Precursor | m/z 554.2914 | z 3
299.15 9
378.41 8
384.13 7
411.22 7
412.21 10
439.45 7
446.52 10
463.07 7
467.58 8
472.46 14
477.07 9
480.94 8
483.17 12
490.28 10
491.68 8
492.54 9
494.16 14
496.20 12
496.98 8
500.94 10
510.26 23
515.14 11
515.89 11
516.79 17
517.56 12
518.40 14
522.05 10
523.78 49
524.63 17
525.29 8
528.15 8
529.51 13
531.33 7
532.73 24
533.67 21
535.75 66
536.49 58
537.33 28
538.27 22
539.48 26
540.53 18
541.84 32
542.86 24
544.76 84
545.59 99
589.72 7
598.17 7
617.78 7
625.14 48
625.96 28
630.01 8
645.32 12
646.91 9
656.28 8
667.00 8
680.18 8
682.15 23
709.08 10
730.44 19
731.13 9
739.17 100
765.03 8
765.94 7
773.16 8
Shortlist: unassigned
Neutral mass: 1659.852 Da

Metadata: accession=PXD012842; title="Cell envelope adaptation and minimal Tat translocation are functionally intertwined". The sample derives from Bacillus subtilis subsp. subtilis. Digestion: trypsin. Fragmentation by CID; spectra measured on LTQ Orbitrap. Expect fragment mass errors of up to 0.5 m/z.